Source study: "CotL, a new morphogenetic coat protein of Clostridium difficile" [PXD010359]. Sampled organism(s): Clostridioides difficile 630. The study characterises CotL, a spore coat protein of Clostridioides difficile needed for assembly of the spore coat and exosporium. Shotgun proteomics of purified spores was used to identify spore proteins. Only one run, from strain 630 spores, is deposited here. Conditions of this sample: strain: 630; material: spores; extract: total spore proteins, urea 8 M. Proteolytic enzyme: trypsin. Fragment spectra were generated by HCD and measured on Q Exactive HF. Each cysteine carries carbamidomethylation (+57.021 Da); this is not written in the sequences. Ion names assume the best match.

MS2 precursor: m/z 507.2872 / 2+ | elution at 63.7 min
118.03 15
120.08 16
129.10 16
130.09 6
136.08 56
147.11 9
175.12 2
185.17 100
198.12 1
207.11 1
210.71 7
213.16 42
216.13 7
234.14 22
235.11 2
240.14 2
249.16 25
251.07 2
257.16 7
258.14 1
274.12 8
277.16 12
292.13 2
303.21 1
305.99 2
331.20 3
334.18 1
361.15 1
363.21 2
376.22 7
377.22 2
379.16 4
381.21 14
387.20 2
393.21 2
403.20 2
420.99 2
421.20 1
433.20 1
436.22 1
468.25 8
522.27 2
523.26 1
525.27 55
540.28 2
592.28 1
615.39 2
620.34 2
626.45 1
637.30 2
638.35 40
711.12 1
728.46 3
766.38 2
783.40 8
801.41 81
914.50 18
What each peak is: 147.11 is y1 +K, 234.14 is y2 +S, 381.21 is y3 +F, 468.25 is y4 +S, 525.27 is y5 +G, 638.35 is y6 +L, 801.41 is y7 +Y, 914.50 is y8 +L, 213.16 is b2 +VL, 376.22 is b3 +Y, 129.10 is y1-H2O, 130.09 is y1-NH3, 216.13 is y2-H2O, 363.21 is y3-H2O, 620.34 is y6-H2O, 783.40 is y7-H2O, 185.17 is a2, 207.11 is SF-CO internal, 235.11 is SF internal, 240.14 is LGS-H2O internal, 249.16 is LY-CO internal, 258.14 is LGS internal, 274.12 is GSF-H2O internal, 277.16 is LY internal, 292.13 is GSF internal, 334.18 is YLG internal, 379.16 is GSFS internal, 120.08 is immonium F, 136.08 is immonium Y
Putative IDs: {"VLYLGSFSK": "good", "VLYIGSFSK": "speculative"}
These differ only by I and L, which have the same mass.
Mods: none; Share of listed intensity explained: 89%; Backbone bonds with an ion: 8 of 8; Neutral mass: 1012.560 Da; Residues the ladder does not order: none